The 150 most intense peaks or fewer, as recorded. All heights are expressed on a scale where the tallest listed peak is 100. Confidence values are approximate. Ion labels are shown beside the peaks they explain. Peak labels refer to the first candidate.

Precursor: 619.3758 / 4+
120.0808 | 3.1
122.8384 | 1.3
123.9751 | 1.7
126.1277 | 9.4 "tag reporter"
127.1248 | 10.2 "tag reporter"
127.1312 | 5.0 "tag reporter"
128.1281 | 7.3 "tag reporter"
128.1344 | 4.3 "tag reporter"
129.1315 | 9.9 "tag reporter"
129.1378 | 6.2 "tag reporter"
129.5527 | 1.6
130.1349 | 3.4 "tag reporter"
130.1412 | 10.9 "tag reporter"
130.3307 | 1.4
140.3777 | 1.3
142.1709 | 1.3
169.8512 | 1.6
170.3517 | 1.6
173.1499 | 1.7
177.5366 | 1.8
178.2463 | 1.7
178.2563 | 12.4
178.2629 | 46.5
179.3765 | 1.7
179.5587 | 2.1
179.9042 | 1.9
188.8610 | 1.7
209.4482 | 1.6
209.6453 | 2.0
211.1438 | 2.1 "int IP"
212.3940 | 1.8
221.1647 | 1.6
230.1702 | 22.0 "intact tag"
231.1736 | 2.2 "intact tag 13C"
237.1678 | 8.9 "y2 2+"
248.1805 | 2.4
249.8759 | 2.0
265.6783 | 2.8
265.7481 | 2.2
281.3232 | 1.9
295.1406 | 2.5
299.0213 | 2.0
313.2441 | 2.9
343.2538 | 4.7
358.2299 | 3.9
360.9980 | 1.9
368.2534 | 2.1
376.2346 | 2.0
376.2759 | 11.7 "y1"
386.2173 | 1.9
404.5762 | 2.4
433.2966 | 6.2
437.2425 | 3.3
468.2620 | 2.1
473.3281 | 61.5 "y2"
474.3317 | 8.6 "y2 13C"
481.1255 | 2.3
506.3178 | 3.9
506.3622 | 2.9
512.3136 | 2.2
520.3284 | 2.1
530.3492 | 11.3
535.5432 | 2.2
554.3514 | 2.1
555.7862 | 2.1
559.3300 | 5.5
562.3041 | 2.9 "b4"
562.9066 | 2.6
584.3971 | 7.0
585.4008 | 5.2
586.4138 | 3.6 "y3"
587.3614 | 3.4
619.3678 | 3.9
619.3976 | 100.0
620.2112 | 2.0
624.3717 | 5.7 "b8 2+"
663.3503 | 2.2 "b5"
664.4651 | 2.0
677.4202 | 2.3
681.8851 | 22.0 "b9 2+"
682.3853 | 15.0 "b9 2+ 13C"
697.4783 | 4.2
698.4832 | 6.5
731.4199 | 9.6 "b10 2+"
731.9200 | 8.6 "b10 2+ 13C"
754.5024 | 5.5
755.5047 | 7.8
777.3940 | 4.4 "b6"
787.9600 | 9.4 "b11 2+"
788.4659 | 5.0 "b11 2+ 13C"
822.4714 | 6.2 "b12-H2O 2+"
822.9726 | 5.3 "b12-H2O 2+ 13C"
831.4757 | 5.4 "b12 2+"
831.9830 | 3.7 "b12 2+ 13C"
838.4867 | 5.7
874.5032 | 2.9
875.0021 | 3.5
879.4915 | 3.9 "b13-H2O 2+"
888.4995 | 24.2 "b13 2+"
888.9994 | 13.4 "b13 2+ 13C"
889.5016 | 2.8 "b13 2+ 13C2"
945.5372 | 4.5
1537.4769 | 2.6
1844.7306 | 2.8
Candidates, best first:
1. [TMT6plex]-SASSTNLK[TMT6plex]DVLSNLIPK[TMT6plex] | 99%
Mods: a TMT 6/10/11-plex tag on the N-terminus, a TMT 6/10/11-plex tag on K8 and a TMT 6/10/11-plex tag on K17; Elemental formula: C101[13C]12H195N24[15N]3O33; Precursor mass error: +0.7 ppm; Backbone bonds with an ion: 12 of 16; Source protein: Citrate synthase (Cs, A0A9J7F5P3); Organism: Cricetulus griseus; Specificity: one end was not made by the enzyme; Order taken from the database: S1-S4, L7-K8

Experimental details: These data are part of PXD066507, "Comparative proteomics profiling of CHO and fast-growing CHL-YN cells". The sample was taken from Cricetulus griseus. Protein digestion was performed with trypsin. Mass spectrometer: Orbitrap Fusion Lumos. Fragmentation method: HCD.